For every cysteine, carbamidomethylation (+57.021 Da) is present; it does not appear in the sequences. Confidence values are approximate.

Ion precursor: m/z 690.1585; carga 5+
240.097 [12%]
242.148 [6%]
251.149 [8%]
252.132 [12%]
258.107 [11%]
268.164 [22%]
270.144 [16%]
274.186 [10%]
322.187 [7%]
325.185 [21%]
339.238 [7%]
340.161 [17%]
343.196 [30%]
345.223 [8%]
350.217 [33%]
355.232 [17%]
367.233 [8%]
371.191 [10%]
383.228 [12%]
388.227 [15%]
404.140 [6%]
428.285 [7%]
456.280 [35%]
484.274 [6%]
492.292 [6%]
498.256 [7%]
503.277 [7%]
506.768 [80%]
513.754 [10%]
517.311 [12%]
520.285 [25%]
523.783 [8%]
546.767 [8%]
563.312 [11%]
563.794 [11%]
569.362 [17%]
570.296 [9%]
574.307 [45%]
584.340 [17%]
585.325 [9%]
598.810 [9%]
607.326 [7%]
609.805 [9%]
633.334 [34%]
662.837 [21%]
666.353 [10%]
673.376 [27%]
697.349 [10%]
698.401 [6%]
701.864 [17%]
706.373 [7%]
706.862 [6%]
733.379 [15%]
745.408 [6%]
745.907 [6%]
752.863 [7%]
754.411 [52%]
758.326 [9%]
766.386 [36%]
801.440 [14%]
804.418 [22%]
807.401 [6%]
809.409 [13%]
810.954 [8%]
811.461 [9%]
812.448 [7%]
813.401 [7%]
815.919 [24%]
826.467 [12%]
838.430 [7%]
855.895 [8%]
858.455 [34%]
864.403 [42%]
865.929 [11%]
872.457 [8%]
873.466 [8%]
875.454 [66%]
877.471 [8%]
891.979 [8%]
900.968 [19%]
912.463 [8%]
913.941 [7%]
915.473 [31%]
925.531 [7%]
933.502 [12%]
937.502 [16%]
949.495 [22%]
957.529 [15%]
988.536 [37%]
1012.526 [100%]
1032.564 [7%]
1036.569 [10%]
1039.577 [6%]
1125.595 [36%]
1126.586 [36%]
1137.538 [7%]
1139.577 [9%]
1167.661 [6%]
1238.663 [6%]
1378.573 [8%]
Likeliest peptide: LVHPNDHVNLGQSSNDVIPTAIHIAASETIQR
Confidence: 0.99
Modified residues: none | Calculated monoisotopic mass: 3445.7702 Da | Share of listed intensity explained: 35% | Bond coverage: 16 of 31 | Source protein: Fumarate hydratase class II (fumC, A0A0K2GC26) | Order taken from the database: L1-H3, P4-H7, S13-D16, P19-I22, S27-E28, T29-R32
Interpreted peaks: 252.132 is internal PTA-H2O, 270.144 is internal PTA, 322.187 is internal AIH, 325.185 is internal TIQ-H2O, 343.196 is internal TIQ, 350.217 is b3, 383.228 is internal IPTA, 404.140 is internal SSND, 503.277 is y14+++, 513.754 is b9++, 517.311 is y4, 520.285 is internal PTAIH, 570.296 is b10++, 598.810 is b11++, 662.837 is b12++, 697.349 is b13-H2O++, 733.379 is y6, 745.408 is y14-H2O++, 745.907 is y14-H2O++ iso1, 754.411 is y14++, 804.418 is y7, 810.954 is y15++, 811.461 is y15++ iso1, 813.401 is b7, 855.895 is b16-NH3++, 864.403 is b16++, 875.454 is y8, 912.463 is b8, 913.941 is b17++, 988.536 is y9, 1125.595 is y10, 1139.577 is b10

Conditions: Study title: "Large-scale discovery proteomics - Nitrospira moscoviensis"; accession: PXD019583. The biological source of the sample is Nitrospira moscoviensis. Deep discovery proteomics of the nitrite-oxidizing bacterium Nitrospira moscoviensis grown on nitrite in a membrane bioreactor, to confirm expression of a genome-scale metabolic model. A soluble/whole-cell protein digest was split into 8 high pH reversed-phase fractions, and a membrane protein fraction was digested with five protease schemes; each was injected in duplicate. Sample conditions: run type: fraction series; strain: M-1; genome: NZ_CP011801.1; material: cells; medium: NOB mineral salts medium with nitrite; setting: membrane bioreactor, steady state; extract: soluble protein fraction, high pH reversed-phase fractionated; fraction: high pH fraction 6. Digestion enzyme: trypsin. The instrument in this experiment was Q Exactive.